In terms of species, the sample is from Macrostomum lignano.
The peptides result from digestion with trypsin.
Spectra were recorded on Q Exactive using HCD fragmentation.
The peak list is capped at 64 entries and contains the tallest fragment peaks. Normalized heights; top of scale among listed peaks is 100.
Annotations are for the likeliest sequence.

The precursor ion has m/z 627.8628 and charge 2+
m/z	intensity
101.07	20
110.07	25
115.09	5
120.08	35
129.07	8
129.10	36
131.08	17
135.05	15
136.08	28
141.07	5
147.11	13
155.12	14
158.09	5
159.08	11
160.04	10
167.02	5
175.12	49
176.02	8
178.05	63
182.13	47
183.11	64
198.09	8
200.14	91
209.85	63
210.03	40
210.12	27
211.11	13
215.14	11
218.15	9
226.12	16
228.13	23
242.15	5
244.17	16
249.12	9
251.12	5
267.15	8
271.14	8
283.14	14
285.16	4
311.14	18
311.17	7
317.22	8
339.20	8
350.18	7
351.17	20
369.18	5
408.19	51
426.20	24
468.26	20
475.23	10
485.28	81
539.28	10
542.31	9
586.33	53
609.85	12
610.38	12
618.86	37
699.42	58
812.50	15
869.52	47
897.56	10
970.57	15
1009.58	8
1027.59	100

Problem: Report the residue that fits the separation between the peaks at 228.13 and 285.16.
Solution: The gap comes to 57.03. The residue that fits is glycine (G), residue mass 57.02.

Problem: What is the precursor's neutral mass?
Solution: Mass (neutral) 1253.711 Da, computed as (m/z − 1.00728) × 2.

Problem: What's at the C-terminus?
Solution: R, arginine.

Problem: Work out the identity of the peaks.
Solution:
175.12: y1 +R
485.28: y5
586.33: y6 +T
699.42: y7 +L
812.50: y8 +L
869.52: y9 +G
970.57: y10 +T
1027.59: y11 +G
228.13: b2 +QV
285.16: b3 +G
158.09: y1-NH3
468.26: y5-NH3
1009.58: y11-H2O
210.12: b2-H2O
211.11: b2-NH3
267.15: b3-H2O
369.18: b4-NH3
426.20: b5-NH3
539.28: b6-NH3
101.07: a1
200.14: a2
618.86: prec-H2O²⁺
131.08: internal-GT-CO
141.07: internal-GT-H2O
159.08: internal-GT
215.14: internal-LT
311.17: internal-PGGV

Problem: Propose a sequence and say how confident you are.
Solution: QVGTGLLTPGGVR
Conf.: 99%

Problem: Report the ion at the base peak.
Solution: You are looking at y11 at m/z 1027.59, which corresponds to the last 11 residues (GTGLLTPGGVR), charge 1+.

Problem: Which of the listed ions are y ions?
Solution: y1, y5, y6, y7, y8, y9, y10 and y11.

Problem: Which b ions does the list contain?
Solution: b2 and b3.